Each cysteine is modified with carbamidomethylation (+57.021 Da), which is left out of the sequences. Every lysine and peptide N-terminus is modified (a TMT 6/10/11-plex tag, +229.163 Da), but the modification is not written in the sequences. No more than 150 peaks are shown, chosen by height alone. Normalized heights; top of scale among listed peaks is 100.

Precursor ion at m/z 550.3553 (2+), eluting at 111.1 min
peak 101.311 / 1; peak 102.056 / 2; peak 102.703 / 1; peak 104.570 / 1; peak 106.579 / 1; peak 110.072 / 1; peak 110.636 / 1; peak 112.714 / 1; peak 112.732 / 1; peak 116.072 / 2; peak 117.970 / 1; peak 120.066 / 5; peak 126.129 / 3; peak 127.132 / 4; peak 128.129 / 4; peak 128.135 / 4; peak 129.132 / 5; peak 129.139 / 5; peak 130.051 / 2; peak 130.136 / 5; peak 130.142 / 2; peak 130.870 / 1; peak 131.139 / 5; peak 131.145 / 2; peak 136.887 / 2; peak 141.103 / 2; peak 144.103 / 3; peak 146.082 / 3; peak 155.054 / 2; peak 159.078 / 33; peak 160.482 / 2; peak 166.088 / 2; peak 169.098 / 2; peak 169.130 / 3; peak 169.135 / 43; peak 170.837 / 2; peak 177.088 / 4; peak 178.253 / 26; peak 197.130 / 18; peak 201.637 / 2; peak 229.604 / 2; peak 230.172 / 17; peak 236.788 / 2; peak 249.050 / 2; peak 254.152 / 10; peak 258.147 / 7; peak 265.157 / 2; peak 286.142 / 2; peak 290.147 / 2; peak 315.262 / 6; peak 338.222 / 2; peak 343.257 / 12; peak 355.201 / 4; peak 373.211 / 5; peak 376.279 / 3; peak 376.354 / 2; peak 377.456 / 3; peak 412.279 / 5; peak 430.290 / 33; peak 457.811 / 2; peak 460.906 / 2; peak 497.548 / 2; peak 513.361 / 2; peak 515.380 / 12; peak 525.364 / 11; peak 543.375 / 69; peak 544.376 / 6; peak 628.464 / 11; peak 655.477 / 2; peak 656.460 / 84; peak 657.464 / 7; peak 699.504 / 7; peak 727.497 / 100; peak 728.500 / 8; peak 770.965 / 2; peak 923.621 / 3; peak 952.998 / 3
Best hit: ISILAPVGT
ID confidence: 99%
Mods: only the fixed ones; Elemental formula: C48[13C]4H91N10[15N]O14; Theoretical neutral mass: 1098.6852 Da; Precursor error: +9.9 ppm; Bond coverage: 7 of 8; Protein's organism: Desulfitobacterium hafniense; Observed mass: 1098.696 Da; Order not shown by the fragments: P6-V7
Peak annotations: y1-H2O 102.056, y1 120.066, tag reporter 126.129, tag reporter 127.132, tag reporter 128.129, tag reporter 128.135, tag reporter 129.132, tag reporter 129.139, tag reporter 130.136, tag reporter 130.142, tag reporter 131.139, tag reporter 131.145, int AP-CO 141.103, y2-H2O 159.078, int AP 169.098, int PV-CO 169.135, y2 177.088, int PV 197.130, whole tag 230.172, int PVG 254.152, y3-H2O 258.147, a1 315.262, b1 343.257, y4-H2O 355.201, y4 373.211, b2-H2O 412.279, b2 430.290, a3 515.380, b3-H2O 525.364, b3 543.375, b3 13C 544.376, a4 628.464, b4 656.460, b4 13C 657.464, a5 699.504, b5 727.497, b5 13C 728.500, b7 923.621

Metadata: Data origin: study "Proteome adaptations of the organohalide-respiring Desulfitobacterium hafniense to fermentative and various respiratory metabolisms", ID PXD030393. Organism(s): Desulfitobacterium hafniense DCB-2. Proteolysis: trypsin. Spectra were recorded on Orbitrap Fusion Lumos using HCD fragmentation.